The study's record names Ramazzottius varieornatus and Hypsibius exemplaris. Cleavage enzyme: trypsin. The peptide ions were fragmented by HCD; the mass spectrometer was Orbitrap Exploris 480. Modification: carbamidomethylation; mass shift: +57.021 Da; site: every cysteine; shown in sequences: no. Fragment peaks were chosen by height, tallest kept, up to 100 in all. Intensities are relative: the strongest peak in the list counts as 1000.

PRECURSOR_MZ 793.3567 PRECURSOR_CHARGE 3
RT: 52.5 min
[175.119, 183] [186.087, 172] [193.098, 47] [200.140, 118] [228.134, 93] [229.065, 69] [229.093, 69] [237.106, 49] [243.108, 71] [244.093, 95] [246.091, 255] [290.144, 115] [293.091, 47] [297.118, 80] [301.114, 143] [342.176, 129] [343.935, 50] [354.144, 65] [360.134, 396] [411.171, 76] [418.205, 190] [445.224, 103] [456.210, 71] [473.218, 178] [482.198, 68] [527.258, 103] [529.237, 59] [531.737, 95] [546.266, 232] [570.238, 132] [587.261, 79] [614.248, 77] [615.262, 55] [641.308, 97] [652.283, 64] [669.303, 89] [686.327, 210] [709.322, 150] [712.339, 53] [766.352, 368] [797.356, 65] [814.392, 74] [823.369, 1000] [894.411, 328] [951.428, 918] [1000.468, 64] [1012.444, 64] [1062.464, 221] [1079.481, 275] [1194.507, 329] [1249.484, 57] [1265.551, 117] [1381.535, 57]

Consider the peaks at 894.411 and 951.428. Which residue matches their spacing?
That is a gap of 57.017, so it matches glycine (G) (residue mass 57.021).

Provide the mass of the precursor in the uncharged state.
Subtract 1.00728 from the m/z and multiply the result by 3: 2377.048 Da.

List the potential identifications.
MNNINVQNANADQGAGGYQQDR, probability 99%

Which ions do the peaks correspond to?
y1 +R: 175.119
y2 +D: 290.144
y3 +Q: 418.205
y4 +Q: 546.266
y5 +Y: 709.322
y6 +G: 766.352
y7 +G: 823.369
y8 +A: 894.411
y9 +G: 951.428
y10 +Q: 1079.481
y11 +D: 1194.507
y12 +A: 1265.551
b2 +MN: 246.091
b3 +N: 360.134
b4 +I: 473.218
b5 +N: 587.261
b6 +V: 686.327
b7 +Q: 814.392
y4-NH3: 529.237
y10-NH3: 1062.464
y10-NH3^2+: 531.737
b2-NH3: 229.065
b5-NH3: 570.238
b6-NH3: 669.303
b7-NH3: 797.356
a4: 445.224
int(NA): 186.087
int(NI-CO): 200.140
int(NI): 228.134
int(NN): 229.093
int(QN): 243.108
int(DQ): 244.093
int(NAD): 301.114
int(NNI): 342.176

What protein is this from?
Small ribosomal subunit protein eS17 (RvY_01278-1, A0A1D1UFQ8, Ramazzottius varieornatus), residues 117 to 138.

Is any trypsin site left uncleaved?
Missed cleavages: none.

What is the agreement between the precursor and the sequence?
Taking 793.3561 as the calculated m/z, the error equals +0.7 ppm.